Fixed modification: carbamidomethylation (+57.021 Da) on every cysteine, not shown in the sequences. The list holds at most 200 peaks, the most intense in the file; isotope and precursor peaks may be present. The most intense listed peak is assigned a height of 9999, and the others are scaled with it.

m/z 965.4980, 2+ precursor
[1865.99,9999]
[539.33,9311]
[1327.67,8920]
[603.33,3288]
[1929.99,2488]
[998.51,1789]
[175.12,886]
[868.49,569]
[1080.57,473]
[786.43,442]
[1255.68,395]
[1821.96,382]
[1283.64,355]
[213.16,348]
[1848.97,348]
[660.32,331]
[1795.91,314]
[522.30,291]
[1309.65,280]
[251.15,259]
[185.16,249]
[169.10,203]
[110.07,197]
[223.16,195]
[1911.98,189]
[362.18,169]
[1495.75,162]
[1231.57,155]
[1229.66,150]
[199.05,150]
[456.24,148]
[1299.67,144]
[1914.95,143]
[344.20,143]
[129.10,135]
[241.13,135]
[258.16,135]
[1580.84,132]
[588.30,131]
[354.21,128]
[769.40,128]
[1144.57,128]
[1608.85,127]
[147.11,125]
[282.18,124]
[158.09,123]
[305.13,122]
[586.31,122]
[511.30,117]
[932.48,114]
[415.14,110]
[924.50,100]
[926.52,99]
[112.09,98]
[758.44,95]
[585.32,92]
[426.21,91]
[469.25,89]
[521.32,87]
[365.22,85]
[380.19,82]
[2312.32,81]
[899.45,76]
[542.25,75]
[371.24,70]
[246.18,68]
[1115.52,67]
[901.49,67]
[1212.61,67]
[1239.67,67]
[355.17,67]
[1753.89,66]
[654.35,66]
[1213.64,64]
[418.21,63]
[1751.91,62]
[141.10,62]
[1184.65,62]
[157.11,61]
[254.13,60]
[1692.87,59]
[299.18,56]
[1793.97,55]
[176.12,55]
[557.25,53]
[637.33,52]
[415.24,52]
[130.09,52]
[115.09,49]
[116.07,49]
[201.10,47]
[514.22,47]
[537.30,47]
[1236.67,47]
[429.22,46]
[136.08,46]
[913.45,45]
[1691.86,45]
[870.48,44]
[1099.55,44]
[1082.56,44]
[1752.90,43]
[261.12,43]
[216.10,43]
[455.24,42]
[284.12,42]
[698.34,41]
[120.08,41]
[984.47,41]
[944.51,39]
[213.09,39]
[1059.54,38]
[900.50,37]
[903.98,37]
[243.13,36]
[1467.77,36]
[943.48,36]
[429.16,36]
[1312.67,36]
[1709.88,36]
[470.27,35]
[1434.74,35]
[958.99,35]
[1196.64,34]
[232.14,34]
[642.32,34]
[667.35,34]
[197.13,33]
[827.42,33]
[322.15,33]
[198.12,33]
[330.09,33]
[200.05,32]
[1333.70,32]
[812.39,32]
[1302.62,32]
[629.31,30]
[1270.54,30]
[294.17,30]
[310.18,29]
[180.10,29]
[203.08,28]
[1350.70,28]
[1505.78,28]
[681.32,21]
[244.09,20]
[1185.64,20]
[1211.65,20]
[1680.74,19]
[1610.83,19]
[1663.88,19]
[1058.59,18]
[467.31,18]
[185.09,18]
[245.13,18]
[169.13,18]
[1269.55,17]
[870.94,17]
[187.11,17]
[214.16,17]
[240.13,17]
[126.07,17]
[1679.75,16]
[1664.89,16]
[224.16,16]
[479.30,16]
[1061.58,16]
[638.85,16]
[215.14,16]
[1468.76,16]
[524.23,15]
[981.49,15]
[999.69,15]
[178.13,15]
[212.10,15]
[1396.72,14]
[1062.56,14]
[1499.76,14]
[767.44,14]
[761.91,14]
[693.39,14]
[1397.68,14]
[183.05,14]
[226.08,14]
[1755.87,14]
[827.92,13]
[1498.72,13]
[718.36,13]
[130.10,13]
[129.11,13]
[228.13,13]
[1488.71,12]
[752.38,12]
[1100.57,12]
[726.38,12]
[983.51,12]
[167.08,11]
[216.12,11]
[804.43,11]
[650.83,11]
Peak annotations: 175.12 y1 +R | 322.15 y2 +M(+15.99) | 603.33 y5 +PAL | 718.36 y6 +D | 932.48 y8 +TL | 1144.57 y10 +PD | 650.83 y11(2+) +R | 213.16 b2 +VL | 344.20 b3 +M | 415.24 b4 +A | 786.43 b7 +TNR | 998.51 b9 +PD | 1099.55 b10 +T | 1327.67 b12 +LD | 1495.75 b14 +PA | 1608.85 b15 +L | 1755.87 b16 +M(+15.99) | 157.11 y1-H2O | 158.09 y1-NH3 | 258.16 y2-CH4SO | 305.13 y2-NH3 | 371.24 y3-CH4SO | 418.21 y3-NH3 | 539.33 y5-CH4SO | 586.31 y5-NH3 | 767.44 y7-CH4SO | 868.49 y8-CH4SO | 1080.57 y10-CH4SO | 1236.67 y11-CH4SO | 1283.64 y11-NH3 | 1397.68 y12-NH3 | 1498.72 y13-NH3 | 769.40 b7-NH3 | 981.49 b9-NH3 | 1309.65 b12-H2O | 185.16 a2 | 758.44 a7 | 1299.67 a12 | 1467.77 a14 | 1580.84 a15 | 1929.99 prec | 282.18 int(PAL) | 284.12 int(DPA) | 469.25 int(TNRP) | 542.25 int(PDTLD) | 112.09 imm(R-NH3) | 129.11 imm(R) | 176.12 y1 iso1 | 214.16 b2 iso1
Candidate: VLMATNRPDTLDPALM(+15.99)R - firm, 99%
Modifications: oxidation on M16
Chemical formula: C81H140N24O26S2
Calculated mass: 1928.9812 Da
Mass error: +0.1 ppm
Matched intensity: 62%
Backbone bonds with an ion: 12 of 16
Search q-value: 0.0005
Observed mass: 1928.981 Da
Order not fixed by the main ion series: V1-L2, T5-N6, P8-D9, P13-A14

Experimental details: Species in the dataset: Spodoptera frugiperda and Trichoplusia ni. Conditions of this sample: strain: Sf21; material: cells; extract: tryptic peptides, high pH reversed-phase prefractionated; method: MaxQuant Andromeda peak list, HCD FTMS. The protein sample was treated with trypsin for digestion. Fragment m/z values are singly charged equivalents where a charge could be assigned, and as recorded otherwise.